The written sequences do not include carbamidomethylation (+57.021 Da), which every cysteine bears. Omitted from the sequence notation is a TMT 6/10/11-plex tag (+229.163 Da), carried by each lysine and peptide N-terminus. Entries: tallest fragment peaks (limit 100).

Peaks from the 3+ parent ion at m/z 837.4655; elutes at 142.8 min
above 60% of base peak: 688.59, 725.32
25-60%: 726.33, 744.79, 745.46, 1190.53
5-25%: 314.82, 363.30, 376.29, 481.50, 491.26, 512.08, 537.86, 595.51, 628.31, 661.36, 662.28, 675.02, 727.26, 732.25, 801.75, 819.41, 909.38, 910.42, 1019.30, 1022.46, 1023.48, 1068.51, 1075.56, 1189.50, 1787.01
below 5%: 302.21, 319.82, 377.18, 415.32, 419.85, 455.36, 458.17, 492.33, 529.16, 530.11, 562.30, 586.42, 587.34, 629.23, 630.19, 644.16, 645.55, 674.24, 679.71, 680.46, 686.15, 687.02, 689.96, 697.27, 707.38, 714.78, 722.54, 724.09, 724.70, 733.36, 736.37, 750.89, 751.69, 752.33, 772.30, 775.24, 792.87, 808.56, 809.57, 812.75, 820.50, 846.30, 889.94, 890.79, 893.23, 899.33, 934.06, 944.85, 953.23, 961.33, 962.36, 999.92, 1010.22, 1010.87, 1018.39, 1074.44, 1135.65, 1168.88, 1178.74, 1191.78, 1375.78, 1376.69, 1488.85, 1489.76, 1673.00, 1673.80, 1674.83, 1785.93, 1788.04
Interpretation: ANFVANDLDWLLALPHDK (confident)
Chemical formula: C111[13C]8H182N26[15N]2O31 | Bond coverage: 15 of 17 | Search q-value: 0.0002 | From protein: Activating signal cointegrator 1 complex subunit 2 (Ascc2, Q91WR3) | Location: 59-76 | Protein's organism: Mus musculus | Observed mass: 2509.375 Da | Residues whose order the peaks leave open: A1-N2, V4-A5
Explained peaks: y1+ +K at 376.29 | y2+ +D at 491.26 | y3+ +H at 628.31 | y4+ +P at 725.32 | y4++ at 363.30 | y5++ +L at 419.85 | y6+ +A at 909.38 | y6++ at 455.36 | y7+ +L at 1022.46 | y8+ +L at 1135.65 | y13++ at 889.94 | b2+ +AN at 415.32 | b3+ +F at 562.30 | b5+ +VA at 732.25 | b6+ +N at 846.30 | b7+ +D at 961.33 | b8+ +L at 1074.44 | b8++ at 537.86 | b9+ +D at 1189.50 | b9++ at 595.51 | b10+ +W at 1375.78 | b10++ at 688.59 | b11+ +L at 1488.85 | b11++ at 744.79 | b12++ +L at 801.75 | b14+ +AL at 1785.93 | y4-H2O+ at 707.38 | b4+ or y9++ at 661.36 | y1+ 13C at 377.18 | y2+ 13C at 492.33 | y3+ 13C at 629.23 | y4+ 13C at 726.33 | b5+ 13C at 733.36 | y6+ 13C at 910.42 | y7+ 13C at 1023.48

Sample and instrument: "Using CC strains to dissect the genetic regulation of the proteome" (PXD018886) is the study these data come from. Species of origin: Mus musculus. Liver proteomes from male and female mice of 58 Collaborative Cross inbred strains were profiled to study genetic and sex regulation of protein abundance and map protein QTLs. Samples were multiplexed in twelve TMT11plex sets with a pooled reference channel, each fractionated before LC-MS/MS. Experimental condition: material: liver; strain: Collaborative Cross inbred strains (mixed); mixed: 10 Collaborative Cross mice of both sexes plus pooled reference channel. The peptides come from proteins digested with trypsin. Peptides were fragmented with CID and the spectra were recorded on Orbitrap Fusion Lumos. MS2 resolution: low (0.5 m/z tolerance).